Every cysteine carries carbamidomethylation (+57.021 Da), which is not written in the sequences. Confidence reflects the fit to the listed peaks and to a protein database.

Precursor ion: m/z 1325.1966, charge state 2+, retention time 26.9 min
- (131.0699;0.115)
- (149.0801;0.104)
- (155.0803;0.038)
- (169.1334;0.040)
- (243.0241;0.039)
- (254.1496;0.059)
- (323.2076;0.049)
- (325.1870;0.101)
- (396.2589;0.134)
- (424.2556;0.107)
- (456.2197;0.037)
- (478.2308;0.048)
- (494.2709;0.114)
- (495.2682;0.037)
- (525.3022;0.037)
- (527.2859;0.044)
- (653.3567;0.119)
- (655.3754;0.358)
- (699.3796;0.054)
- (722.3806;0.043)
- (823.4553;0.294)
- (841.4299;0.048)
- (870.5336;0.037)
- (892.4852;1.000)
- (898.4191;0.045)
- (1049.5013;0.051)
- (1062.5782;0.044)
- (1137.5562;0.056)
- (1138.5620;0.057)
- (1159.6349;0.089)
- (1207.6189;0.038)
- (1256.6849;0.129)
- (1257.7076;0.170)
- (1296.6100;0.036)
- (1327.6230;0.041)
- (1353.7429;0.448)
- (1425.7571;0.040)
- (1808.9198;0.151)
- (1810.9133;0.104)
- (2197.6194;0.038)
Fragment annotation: 1353.7429: y14, 655.3754: y6, 823.4553: y8, 1808.9198: y19, 396.2589: a5, 1256.6849: y13, 653.3567: b8, 424.2556: b5, 325.1870: b4, 1159.6349: y12, 254.1496: b3, 1049.5013: b12-H2O, 323.2076: internal PPK, 841.4299: b10, 1062.5782: y11, 722.3806: b9-H2O, 1207.6189: b14-H2O, 155.0803: b2, 525.3022: b6, 1296.6100: b15
Putative peptide: GPVAVTGASTPEGTAPPPPAAPAPPKGEK 90%
Elemental formula: C118H189N31O38
Backbone bonds with an ion: 13 of 28
From protein: Nonsense-mediated mRNA decay factor SMG9 (SMG9, Q9H0W8)
Stretches of unproven order: G1-P2, G7-A8, S9-T10, P11-A15, P19-A21, P22-A23, P24-K29

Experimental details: The origin of the sample is Homo sapiens. The sample: run type: fraction series; strain: MHCC97H; material: cells; health: hepatocellular carcinoma; method: Q Exactive, data-dependent LC-MS/MS. Fragmentation | HCD.